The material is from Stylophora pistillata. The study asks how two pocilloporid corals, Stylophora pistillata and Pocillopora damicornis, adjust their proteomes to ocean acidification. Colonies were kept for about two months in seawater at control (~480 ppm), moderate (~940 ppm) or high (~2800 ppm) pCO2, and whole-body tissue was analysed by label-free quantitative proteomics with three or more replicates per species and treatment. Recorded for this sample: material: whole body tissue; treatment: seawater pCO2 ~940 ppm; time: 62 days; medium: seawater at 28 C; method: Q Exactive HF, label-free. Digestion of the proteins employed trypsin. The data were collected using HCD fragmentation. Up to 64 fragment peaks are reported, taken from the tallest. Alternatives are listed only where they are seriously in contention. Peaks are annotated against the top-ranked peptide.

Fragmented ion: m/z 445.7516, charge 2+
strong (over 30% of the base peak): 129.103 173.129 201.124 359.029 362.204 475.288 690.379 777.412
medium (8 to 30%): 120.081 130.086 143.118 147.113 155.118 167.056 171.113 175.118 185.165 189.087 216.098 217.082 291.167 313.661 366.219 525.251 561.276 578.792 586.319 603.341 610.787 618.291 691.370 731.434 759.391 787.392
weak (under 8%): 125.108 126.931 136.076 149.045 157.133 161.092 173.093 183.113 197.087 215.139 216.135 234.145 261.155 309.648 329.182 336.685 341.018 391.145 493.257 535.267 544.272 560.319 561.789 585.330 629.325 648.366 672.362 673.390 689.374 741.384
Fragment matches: 147.113 (y1); 234.145 (y2); 291.167 (y3); 362.204 (y4); 475.288 (y5); 603.341 (y6); 690.379 (y7); 777.412 (y8); 201.124 (b2); 129.103 (y1-H2O); 130.086 (y1-NH3); 216.135 (y2-H2O); 173.093 (y4-NH3²⁺); 585.330 (y6-H2O); 586.319 (y6-NH3); 672.362 (y7-H2O); 336.685 (y7-H2O²⁺); 183.113 (b2-H2O); 173.129 (a2); 216.098 (SQ internal); 329.182 (SQL internal)
Sequence: LSSQLAGSK
Confidence in the match: 0.99
Could also be: n/a
Modified residues: none
Elemental formula: C37H67N11O14
Explained intensity: 57%
Protein's organism: Stylophora pistillata
Precursor neutral mass: 889.489 Da